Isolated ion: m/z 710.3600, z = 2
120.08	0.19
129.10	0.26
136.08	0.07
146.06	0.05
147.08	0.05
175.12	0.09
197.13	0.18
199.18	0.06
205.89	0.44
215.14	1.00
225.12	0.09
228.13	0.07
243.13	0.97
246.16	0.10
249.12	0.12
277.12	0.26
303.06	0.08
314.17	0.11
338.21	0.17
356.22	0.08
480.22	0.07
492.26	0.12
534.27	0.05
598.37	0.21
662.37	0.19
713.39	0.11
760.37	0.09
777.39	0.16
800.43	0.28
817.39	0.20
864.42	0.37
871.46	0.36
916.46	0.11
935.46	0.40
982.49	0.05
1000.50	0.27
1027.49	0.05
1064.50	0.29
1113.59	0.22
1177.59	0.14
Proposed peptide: EILEASDGIM[Oxidation]VAR
How sure: confident
Modifications: oxidation on M10
Theoretical neutral mass: 1418.7075 Da
Error: -1.5 ppm
Cleavages seen: 9 of 12
From protein: Pyruvate kinase PKM (PKM, P14618)
Organism: Homo sapiens
Precursor neutral mass: 1418.705 Da
Peptide ends: one end was not made by the enzyme
Peak assignments: y1 at 175.12; a2 at 215.14; b2-18 at 225.12; b2 at 243.13; y2 at 246.16; internal LEA at 314.17; b3-18 at 338.21; b3 at 356.22; y4 at 492.26; y6-64 at 598.37; y6 at 662.37; y7-64 at 713.39; y7-17 at 760.37; y7 at 777.39; y8-64 at 800.43; y8 at 864.42; y9-64 at 871.46; y9 at 935.46; y10-64 at 1000.50; y10 at 1064.50; y11-64 at 1113.59; y11 at 1177.59

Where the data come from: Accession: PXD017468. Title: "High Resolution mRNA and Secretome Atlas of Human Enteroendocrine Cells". The biological source of the sample is Homo sapiens. Sample conditions: material: organoid conditioned medium; treatment: forskolin; dose: 10 µM; time: 24 h secretion after 5 days differentiation; extract: 10 kDa filtrate, endogenous peptides. Digest: trypsin. Acquisition details: instrument Q Exactive HF, fragmentation HCD.